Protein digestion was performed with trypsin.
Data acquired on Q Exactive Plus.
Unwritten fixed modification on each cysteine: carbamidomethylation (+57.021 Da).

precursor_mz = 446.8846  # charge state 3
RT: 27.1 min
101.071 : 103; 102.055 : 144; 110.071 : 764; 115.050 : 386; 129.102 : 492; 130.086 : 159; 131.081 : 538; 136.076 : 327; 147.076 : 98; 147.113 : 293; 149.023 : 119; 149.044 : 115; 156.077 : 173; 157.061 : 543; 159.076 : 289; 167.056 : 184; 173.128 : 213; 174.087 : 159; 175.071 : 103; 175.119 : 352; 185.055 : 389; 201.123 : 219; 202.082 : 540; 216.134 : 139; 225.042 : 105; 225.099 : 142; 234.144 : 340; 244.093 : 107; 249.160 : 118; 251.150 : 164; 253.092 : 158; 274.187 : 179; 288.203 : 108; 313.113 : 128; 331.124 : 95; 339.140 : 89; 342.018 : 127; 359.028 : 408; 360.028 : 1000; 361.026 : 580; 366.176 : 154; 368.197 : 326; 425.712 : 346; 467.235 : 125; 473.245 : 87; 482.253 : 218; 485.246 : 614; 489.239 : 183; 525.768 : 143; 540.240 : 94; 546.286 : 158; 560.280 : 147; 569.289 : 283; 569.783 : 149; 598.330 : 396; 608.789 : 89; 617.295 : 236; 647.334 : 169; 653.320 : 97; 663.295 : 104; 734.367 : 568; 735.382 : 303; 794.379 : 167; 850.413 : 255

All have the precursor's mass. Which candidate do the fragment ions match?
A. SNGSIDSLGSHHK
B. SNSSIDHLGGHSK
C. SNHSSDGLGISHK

Which one? B, SNSSIDHLGGHSK.

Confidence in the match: high, 99%
Fragment annotation: imm. H = 110.071; y5 = 485.246; internal-SS-H2O = 157.061; b2 = 202.082; y1-H2O = 129.102; y6 = 598.330; b2-NH3 = 185.055; internal-GG = 115.050; y8++ = 425.712; y2 = 234.144; y7++ = 368.197; y7 = 735.382; y1 = 147.113; y11++ = 569.289; y8 = 850.413; y12-H2O++ = 617.295; internal-SI = 201.123; y9++ = 482.253; internal-SI-CO = 173.128; internal-HL = 251.150; y1-NH3 = 130.086; a2 = 174.087; internal-DH = 253.092; internal-IDH = 366.176; y11-H2O++ = 560.280; y10++ = 525.768; internal-HS = 225.099; y2-H2O = 216.134; y5-H2O = 467.235; internal-SS = 175.071; internal-SS-CO = 147.076; internal-GGHS = 339.140; y9-H2O++ = 473.245